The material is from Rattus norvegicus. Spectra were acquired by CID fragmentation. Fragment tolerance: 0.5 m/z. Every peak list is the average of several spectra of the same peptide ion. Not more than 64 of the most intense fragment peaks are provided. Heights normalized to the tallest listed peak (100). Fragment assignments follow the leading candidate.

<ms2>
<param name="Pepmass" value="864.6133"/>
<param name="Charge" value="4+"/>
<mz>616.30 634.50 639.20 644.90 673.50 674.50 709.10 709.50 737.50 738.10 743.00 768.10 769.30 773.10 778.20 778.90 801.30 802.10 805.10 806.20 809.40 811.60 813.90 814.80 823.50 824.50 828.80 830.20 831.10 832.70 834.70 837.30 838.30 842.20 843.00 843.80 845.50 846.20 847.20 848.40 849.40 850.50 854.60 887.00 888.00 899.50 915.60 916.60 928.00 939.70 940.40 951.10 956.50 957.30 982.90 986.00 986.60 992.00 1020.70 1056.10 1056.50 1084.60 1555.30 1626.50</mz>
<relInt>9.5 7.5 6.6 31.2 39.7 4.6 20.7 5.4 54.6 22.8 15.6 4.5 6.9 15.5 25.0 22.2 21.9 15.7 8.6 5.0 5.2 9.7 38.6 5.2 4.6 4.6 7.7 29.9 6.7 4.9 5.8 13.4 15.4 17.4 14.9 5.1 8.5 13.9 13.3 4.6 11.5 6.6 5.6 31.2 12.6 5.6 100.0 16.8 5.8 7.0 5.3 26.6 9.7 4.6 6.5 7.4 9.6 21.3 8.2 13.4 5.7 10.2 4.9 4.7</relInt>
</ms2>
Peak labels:
- 616.30: y13++
- 634.50: y24+++
- 639.20: b6
- 644.90: y14++
- 673.50: y15++
- 709.10: y16++
- 737.50: y17++
- 743.00: b13++
- 773.10: y18++
- 801.30: y19++
- 813.90: b15++
- 830.20: y20++
- 849.40: y21-H2O++
- 887.00: y22++
- 915.60: y23++
- 928.00: b19++
- 940.40: y10-NH3
- 951.10: y24++
- 956.50: b20++
- 982.90: b21-H2O++
- 986.60: y25++
- 992.00: b21++ or y34+++
- 1020.70: b22++
- 1056.10: b23++
- 1084.60: b24++
- 1626.50: b15
Proposed peptide: DFGYGVEEEEEEAAAGGGGGAGAGGGC[Carbamidomethyl]GPGGGDSSKPR
Confidence: strong, 90%
Modifications: carbamidomethylation on C27 | Formula: C139H207N43O59S | Share of listed intensity explained: 61% | Backbone bonds with an ion: 13 of 37